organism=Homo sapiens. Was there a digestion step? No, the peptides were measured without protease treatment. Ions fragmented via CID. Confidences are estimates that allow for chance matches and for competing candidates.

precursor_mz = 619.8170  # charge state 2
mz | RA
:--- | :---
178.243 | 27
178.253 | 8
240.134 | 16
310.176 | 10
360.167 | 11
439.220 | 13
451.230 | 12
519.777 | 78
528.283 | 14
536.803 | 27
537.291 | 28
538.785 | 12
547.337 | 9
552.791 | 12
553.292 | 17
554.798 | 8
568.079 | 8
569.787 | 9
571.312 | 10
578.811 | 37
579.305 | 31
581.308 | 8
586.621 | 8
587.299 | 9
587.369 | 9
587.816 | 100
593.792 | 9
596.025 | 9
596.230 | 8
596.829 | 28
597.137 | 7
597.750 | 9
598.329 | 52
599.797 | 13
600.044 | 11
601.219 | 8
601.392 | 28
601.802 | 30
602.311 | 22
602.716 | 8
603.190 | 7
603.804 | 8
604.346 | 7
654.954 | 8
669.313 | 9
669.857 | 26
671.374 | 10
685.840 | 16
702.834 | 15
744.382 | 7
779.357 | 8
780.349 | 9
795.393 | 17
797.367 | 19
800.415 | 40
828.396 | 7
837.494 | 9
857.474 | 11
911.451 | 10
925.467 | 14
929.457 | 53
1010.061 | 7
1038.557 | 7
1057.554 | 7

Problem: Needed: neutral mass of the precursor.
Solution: Neutral mass: 1237.619 Da; formula: (m/z − 1.00728) × 2.

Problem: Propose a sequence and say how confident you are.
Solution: AEIKQTEEKY - almost certain

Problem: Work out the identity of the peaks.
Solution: 310.176 y2; 439.220 y3; 519.777 y8++; 553.292 b5-NH3; 669.313 y5; 671.374 b6; 779.357 y6-H2O; 780.349 y6-NH3; 797.367 y6; 800.415 b7; 911.451 b8-H2O; 925.467 y7; 929.457 b8; 1038.557 y8; 1057.554 b9

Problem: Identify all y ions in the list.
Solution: y2, y3, y5, y6, y7 and y8.

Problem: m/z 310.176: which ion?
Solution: What appears at m/z 310.176 is y2, namely the last 2 residues (KY), charge 1+.

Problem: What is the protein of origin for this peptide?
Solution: Guanine nucleotide exchange factor VAV3 (VAV3, Q9UKW4), residues 198 to 207.